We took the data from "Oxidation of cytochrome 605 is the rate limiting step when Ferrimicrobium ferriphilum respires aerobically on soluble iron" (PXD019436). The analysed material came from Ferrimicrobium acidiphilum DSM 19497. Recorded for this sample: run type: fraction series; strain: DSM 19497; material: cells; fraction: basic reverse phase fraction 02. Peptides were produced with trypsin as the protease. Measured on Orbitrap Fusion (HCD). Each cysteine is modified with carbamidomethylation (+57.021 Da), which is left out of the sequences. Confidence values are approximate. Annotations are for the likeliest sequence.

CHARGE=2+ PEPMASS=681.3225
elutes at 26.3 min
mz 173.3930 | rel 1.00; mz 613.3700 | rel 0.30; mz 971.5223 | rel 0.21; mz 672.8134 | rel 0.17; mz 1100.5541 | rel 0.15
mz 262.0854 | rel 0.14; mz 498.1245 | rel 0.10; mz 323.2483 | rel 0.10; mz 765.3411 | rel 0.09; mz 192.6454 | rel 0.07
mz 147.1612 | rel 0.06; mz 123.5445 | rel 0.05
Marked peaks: y5+ = 613.3700, y8+ +TEQ = 971.5223, y9+ +E = 1100.5541, b2+ +M(+15.99)N = 262.0854, prec-NH3++ = 672.8134
ID: M(+15.99)NETEQPVEIR
P(correct): 90%
PTMs: oxidation on M1
Calculated mass: 1360.6293 Da
Intensity explained: 39%
Bonds covered: 3 of 10
Species: Ferrimicrobium acidiphilum
Observed mass: 1360.630 Da